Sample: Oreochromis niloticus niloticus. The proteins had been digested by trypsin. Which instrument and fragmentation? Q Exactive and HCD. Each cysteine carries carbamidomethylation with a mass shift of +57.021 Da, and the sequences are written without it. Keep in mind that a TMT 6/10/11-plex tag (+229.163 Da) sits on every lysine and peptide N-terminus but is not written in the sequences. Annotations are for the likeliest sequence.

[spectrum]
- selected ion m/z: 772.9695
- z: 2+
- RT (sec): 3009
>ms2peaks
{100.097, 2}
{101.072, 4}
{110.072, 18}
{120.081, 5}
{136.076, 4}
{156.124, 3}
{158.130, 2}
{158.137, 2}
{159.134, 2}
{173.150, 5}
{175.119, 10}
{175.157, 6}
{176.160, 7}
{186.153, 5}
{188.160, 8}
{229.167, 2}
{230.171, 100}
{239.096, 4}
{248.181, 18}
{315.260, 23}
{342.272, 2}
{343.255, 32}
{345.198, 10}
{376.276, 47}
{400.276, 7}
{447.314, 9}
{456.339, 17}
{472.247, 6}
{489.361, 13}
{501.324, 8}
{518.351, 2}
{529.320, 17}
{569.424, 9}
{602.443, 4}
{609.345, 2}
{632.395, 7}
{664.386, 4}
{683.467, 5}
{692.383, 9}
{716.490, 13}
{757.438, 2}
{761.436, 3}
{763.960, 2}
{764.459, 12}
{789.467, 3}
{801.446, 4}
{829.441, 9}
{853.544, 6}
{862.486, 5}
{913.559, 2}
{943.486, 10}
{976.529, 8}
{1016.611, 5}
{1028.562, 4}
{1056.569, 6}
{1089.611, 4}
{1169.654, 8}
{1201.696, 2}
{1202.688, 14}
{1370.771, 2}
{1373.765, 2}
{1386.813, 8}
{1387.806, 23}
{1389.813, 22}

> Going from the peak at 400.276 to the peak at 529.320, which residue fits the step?
The peaks are 129.044 apart, matching glutamate (E) with residue mass 129.043.

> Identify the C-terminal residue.
That is lysine (K).

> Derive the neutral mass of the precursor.
Computed: 1543.924 Da. Method: (m/z − 1.00728) × 2.

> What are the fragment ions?
376.28 -> y_1, 489.36 -> y_2, 602.44 -> y_3, 716.49 -> y_4, 853.54 -> y_5, 1016.61 -> y_6, 343.26 -> b_1, 400.28 -> b_2, 529.32 -> b_3, 692.38 -> b_4, 829.44 -> b_5, 943.49 -> b_6, 472.25 -> b_6 2+, 1056.57 -> b_7, 1169.65 -> b_8, 315.26 -> a_1, 501.32 -> a_3, 664.39 -> a_4, 801.45 -> a_5, 763.96 -> p-H2O 2+, 764.46 -> p-NH3 2+, 110.07 -> H immonium, 136.08 -> Y immonium, 230.17 -> cleaved tag

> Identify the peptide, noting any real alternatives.
1) LGEYHNLLK (confidence 0.90)

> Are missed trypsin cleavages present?
Zero missed sites.